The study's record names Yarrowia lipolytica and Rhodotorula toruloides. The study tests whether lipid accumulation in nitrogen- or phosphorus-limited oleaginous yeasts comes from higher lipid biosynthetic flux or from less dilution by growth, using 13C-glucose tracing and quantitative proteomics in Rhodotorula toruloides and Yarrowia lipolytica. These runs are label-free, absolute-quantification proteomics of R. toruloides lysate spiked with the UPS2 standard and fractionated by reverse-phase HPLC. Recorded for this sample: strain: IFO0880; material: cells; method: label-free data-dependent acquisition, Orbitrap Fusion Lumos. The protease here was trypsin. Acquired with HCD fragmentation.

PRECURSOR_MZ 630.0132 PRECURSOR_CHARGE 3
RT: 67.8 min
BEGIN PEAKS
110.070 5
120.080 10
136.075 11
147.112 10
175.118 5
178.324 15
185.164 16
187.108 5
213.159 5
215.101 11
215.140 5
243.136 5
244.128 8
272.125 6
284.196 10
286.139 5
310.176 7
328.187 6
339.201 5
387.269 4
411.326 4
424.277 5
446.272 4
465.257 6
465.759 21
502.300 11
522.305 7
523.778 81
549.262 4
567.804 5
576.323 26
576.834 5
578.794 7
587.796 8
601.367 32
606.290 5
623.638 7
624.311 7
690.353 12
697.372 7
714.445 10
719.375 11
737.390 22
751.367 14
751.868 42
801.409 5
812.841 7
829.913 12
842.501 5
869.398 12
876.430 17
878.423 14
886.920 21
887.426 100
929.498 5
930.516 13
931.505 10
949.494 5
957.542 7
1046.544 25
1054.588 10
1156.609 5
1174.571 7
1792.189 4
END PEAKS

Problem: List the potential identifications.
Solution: VANTHTLPPDQLVDLVR [99%]

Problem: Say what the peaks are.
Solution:
175.118	y1 +R
387.269	y3 +LV
502.300	y4 +D
601.367	y5 +V
714.445	y6 +L
842.501	y7 +Q
957.542	y8 +D
1054.588	y9 +P
576.323	y10 2+ +P
624.311	b6
737.390	b7 +L
931.505	b9 +PP
1046.544	b10 +D
1174.571	b11 +Q
587.796	b11 2+
243.136	y4-NH3 2+
567.804	y10-NH3 2+
606.290	b6-H2O
719.375	b7-H2O
578.794	b11-H2O 2+
328.187	internal LVD
110.070	imm H

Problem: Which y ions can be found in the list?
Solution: y1, y3, y4, y5, y6, y7, y8, y9 and y10.

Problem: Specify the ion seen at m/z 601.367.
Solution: The peak at m/z 601.367 belongs to y5, i.e. the last 5 residues (VDLVR), charge 1+.